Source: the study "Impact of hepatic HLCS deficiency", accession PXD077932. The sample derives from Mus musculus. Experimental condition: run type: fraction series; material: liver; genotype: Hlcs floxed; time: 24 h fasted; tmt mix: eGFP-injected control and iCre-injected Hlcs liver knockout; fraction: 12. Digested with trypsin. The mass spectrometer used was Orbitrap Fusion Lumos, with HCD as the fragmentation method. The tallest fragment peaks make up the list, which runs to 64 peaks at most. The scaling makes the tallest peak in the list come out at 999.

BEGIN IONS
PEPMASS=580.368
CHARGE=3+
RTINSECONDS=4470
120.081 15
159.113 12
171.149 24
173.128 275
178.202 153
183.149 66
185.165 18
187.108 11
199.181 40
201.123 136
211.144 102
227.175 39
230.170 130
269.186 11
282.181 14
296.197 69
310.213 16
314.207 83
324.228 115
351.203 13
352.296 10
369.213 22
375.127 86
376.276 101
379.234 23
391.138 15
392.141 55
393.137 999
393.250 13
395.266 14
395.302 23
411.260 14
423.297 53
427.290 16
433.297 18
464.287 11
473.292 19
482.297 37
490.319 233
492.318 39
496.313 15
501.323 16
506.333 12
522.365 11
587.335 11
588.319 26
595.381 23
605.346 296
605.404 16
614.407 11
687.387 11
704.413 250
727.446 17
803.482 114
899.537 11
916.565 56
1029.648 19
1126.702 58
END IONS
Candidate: SILLSVPLLVVDNK[TMT6plex]
How sure: 0.99
Modified residues: a TMT 6/10/11-plex tag on K14 | Chemical formula: C78[13C]4H144N17[15N]O22 | Monoisotopic mass: 1738.0807 Da | Matched intensity: 59% | Bond coverage: 11 of 13 | Source protein: Coatomer subunit alpha (Copa, Q8CIE6) | Position in protein: 1031-1044 | Neutral mass: 1738.082 Da
Ion assignments: y1 (376.276), y2 (490.319), y3 (605.346), y4 (704.413), y5 (803.482), y6 (916.565), y7 (1029.648), y8 (1126.702), b2 (201.123), b3 (314.207), b4 (427.290), y2-NH3 (473.292), y3-H2O (587.335), y3-NH3 (588.319), y4-NH3 (687.387), y6-NH3 (899.537), b3-H2O (296.197), b5-H2O (496.313), b6-H2O (595.381), a2 (173.128), int SV-CO (159.113), int PL-CO (183.149), int SV (187.108), int IL-CO (199.181), int PL (211.144), int IL (227.175), int VPL (310.213), int PLL (324.228), int VPLL (423.297), int PLLVV (522.365), cleaved tag (230.170)